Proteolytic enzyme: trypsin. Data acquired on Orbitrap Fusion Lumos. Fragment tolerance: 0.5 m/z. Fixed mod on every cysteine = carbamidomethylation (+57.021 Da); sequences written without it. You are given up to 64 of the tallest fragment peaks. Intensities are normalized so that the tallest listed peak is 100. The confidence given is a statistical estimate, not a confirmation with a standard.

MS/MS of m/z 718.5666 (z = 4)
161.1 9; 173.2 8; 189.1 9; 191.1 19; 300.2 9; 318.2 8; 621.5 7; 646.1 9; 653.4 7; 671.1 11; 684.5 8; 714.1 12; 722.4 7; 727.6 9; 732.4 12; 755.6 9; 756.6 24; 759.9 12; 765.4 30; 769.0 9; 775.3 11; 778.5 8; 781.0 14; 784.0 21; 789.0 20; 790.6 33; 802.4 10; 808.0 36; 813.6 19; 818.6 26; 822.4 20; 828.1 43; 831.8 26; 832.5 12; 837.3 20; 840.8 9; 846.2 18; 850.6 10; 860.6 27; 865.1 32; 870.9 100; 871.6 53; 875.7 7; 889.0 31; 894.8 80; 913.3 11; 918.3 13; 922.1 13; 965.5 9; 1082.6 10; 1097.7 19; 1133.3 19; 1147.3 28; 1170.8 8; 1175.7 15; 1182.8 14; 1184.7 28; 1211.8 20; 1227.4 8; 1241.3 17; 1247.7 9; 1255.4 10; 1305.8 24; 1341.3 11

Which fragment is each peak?
191.1 = y2 | 765.4 = y7 | 621.5 = y17+++ | 189.1 = b2 | 318.2 = b3 | 1227.4 = b10 | 722.4 = b12++ | 875.7 = b15++ | 756.6 = b19+++ | 1184.7 = b20++ | 1241.3 = b21++ | 828.1 = b21+++ | 1305.8 = b22++ | 870.9 = b22+++ | 1341.3 = b23++ | 173.2 = y2-H2O | 300.2 = b3-H2O | 837.3 = b7-NH3 | 1175.7 = b20-H2O++ | 161.1 = a2 | 894.8 = b23+++ or y8

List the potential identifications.
TSEVNCYRCGESGHLARECTIEATA
Confidence: 0.99

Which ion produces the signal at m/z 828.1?
Identity of m/z 828.1: b21+++ - the first 21 residues (TSEVNCYRCGESGHLARECTI), charge 3+.

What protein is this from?
CCHC-type zinc finger nucleic acid binding protein (CNBP, A0A6J0UBS2), residues 147 to 171.

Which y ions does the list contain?
y2, y7 and y17.